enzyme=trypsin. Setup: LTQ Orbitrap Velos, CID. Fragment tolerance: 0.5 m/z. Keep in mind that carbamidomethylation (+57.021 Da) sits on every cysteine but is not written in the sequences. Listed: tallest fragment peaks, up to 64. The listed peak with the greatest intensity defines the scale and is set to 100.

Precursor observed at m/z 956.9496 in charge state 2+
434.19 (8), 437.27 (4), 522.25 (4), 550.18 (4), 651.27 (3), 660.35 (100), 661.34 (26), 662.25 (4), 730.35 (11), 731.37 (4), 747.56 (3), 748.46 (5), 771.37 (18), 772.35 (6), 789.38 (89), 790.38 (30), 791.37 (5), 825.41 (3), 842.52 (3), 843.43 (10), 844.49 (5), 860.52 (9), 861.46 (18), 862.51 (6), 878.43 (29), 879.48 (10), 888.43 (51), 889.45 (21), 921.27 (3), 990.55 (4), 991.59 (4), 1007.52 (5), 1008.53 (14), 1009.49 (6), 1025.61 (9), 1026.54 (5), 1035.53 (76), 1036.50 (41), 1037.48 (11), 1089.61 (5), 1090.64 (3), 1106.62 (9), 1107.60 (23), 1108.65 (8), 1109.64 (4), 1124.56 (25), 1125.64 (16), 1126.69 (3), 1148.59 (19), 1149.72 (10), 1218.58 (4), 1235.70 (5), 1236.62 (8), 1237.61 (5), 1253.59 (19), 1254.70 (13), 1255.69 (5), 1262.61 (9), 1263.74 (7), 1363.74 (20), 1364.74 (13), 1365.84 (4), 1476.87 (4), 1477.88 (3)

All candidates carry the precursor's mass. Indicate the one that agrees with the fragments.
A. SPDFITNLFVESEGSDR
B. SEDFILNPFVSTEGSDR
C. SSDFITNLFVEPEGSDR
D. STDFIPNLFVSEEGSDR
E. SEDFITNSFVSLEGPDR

Answer: C
Per candidate, the matched b and y ions number 7 for A, 3 for B, 16 for C, 8 for D and 3 for E.

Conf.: almost certain, 99%
Assignments: y4 434.19; b4 437.27; a5 522.25; b5 550.18; b6 651.27; y6 660.35; y6 isotope 661.34; b7-NH3 748.46; y7-H2O 771.37; y7 789.38; y7 isotope 790.38; b8-H2O 860.52; b8-NH3 861.46; b8-NH3 isotope 862.51; b8 878.43; b8 isotope 879.48; y8 888.43; y8 isotope 889.45; b9-H2O 1007.52; b9-NH3 1008.53; b9-NH3 isotope 1009.49; b9 1025.61; b9 isotope 1026.54; y9 1035.53; y9 isotope 1036.50; b10-H2O 1106.62; b10-NH3 1107.60; b10-NH3 isotope 1108.65; b10 1124.56; b10 isotope 1125.64; y10 1148.59; y10 isotope 1149.72; b11-H2O 1235.70; b11-NH3 1236.62; b11-NH3 isotope 1237.61; b11 1253.59; b11 isotope 1254.70; y11 1262.61; y11 isotope 1263.74; y12 1363.74; y12 isotope 1364.74; y13 1476.87; y13 isotope 1477.88